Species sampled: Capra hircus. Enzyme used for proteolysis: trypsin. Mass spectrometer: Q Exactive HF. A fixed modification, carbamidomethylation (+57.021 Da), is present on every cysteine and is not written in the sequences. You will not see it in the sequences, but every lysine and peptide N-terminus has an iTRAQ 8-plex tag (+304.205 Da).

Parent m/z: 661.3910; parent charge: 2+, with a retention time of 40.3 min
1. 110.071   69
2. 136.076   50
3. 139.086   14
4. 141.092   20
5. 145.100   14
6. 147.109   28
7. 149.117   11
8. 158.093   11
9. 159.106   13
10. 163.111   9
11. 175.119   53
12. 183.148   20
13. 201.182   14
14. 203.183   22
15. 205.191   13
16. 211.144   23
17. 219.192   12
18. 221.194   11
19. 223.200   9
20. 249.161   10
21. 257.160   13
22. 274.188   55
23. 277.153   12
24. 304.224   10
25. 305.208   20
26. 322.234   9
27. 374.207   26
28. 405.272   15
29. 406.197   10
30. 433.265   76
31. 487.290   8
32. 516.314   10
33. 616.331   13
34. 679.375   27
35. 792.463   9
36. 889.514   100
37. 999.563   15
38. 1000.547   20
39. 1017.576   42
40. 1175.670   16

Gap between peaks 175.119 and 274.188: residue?
Measured gap 99.069 versus residue mass 99.068: a match to valine (V).

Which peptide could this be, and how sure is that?
QPIYLEVR (prob. 0.99)

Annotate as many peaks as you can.
175.119 [y1] | 274.188 [y2] | 516.314 [y4] | 679.375 [y5] | 792.463 [y6] | 889.514 [y7] | 158.093 [y1-NH3] | 257.160 [y2-NH3] | 405.272 [a1] | 183.148 [internal PI-CO] | 211.144 [internal PI] | 249.161 [internal IY-CO] | 277.153 [internal IY] | 374.207 [internal PIY] | 406.197 [internal YLE] | 487.290 [internal PIYL] | 616.331 [internal PIYLE] | 136.076 [immonium Y]

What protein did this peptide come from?
Zona pellucida sperm-binding protein 2 (ZP2, A0A8C2RY45), residues 512 to 519.

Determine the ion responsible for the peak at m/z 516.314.
mz=516.314; ion=y4; description=the last 4 residues (LEVR), charge 1+